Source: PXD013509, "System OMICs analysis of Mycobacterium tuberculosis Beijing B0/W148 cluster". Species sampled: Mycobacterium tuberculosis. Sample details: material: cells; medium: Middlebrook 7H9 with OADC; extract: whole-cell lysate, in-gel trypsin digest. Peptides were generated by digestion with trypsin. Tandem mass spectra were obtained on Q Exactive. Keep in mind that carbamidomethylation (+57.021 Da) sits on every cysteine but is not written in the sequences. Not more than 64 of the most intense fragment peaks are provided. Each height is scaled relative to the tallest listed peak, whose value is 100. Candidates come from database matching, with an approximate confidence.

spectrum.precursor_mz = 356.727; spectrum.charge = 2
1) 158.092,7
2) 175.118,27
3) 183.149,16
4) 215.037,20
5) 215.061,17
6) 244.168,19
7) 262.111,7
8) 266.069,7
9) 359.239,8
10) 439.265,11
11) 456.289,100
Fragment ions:
175.118,y(1) +R
359.239,y(3) +LA
456.289,y(4) +P
158.092,y(1)-NH3
439.265,y(4)-NH3
Candidate peptides:
- GAKPLAR (0.98)
Mods: none | Elemental formula: C31H57N11O8 | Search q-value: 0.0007 | From protein: 3-oxoacyl-[acyl-carrier-protein] synthase 1 (kasA, P9WQD9) | Residues whose order the peaks leave open: G1-K3, L5-A6